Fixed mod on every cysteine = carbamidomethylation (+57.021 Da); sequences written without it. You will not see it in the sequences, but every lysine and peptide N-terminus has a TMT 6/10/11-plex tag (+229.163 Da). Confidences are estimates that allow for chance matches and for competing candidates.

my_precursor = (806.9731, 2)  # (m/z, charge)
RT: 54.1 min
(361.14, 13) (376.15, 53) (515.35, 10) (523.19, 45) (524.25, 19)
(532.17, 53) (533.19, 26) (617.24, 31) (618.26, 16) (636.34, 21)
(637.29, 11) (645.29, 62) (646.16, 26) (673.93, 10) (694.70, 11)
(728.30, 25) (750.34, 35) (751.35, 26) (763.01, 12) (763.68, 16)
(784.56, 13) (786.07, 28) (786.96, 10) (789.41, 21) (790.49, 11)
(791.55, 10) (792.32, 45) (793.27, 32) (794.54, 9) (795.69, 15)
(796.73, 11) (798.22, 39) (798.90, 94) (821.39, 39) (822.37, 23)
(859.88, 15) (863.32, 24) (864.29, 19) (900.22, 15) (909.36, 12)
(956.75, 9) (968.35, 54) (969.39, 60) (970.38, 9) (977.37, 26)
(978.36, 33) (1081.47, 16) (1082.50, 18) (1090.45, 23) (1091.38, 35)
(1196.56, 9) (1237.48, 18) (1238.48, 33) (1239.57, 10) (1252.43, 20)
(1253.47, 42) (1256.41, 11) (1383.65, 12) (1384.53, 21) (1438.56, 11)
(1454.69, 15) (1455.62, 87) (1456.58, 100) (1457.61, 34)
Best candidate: MGNIFANLFK
Certainty: 99%
Chemical formula: C70[13C]8H123N15[15N]2O17S
Precursor mass error: +6.4 ppm
Explained intensity: 40%
Bond coverage: 8 of 9
From protein: ADP-ribosylation factor 1 (ARF1, P84077)
Organism: Homo sapiens
Assignments:
(361.14, 13)[b1] (376.15, 53)[y1] (515.35, 10)[n/a] (523.19, 45)[y2] (524.25, 19)[y2 M+1]
(532.17, 53)[b3] (533.19, 26)[n/a] (617.24, 31)[a4] (618.26, 16)[n/a] (636.34, 21)[y3]
(637.29, 11)[y3 M+1] (645.29, 62)[b4] (646.16, 26)[b4 M+1] (673.93, 10)[n/a] (694.70, 11)[n/a]
(728.30, 25)[n/a] (750.34, 35)[y4] (751.35, 26)[n/a] (763.01, 12)[n/a] (763.68, 16)[n/a]
(784.56, 13)[n/a] (786.07, 28)[n/a] (786.96, 10)[n/a] (789.41, 21)[n/a] (790.49, 11)[n/a]
(791.55, 10)[n/a] (792.32, 45)[b5] (793.27, 32)[n/a] (794.54, 9)[n/a] (795.69, 15)[n/a]
(796.73, 11)[n/a] (798.22, 39)[precursor-H2O++] (798.90, 94)[n/a] (821.39, 39)[y5] (822.37, 23)[y5 M+1]
(859.88, 15)[n/a] (863.32, 24)[b6] (864.29, 19)[n/a] (900.22, 15)[n/a] (909.36, 12)[n/a]
(956.75, 9)[n/a] (968.35, 54)[y6] (969.39, 60)[n/a] (970.38, 9)[n/a] (977.37, 26)[b7]
(978.36, 33)[n/a] (1081.47, 16)[y7] (1082.50, 18)[n/a] (1090.45, 23)[b8] (1091.38, 35)[n/a]
(1196.56, 9)[n/a] (1237.48, 18)[b9] (1238.48, 33)[n/a] (1239.57, 10)[n/a] (1252.43, 20)[n/a]
(1253.47, 42)[n/a] (1256.41, 11)[n/a] (1383.65, 12)[n/a] (1384.53, 21)[n/a] (1438.56, 11)[n/a]
(1454.69, 15)[n/a] (1455.62, 87)[n/a] (1456.58, 100)[n/a] (1457.61, 34)[n/a]

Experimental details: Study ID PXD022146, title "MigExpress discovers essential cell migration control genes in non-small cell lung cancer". Organism of origin: Homo sapiens. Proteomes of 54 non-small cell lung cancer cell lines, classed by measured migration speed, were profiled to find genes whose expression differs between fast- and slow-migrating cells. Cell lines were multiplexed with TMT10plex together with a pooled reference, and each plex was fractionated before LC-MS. The sample: material: cultured cells (cell lysate); medium: RPMI with 10% FBS. Protein digestion was performed with trypsin. Mass spectrometer: Orbitrap Fusion Lumos. Fragmentation method: CID. MS2 resolution: low (0.5 m/z tolerance).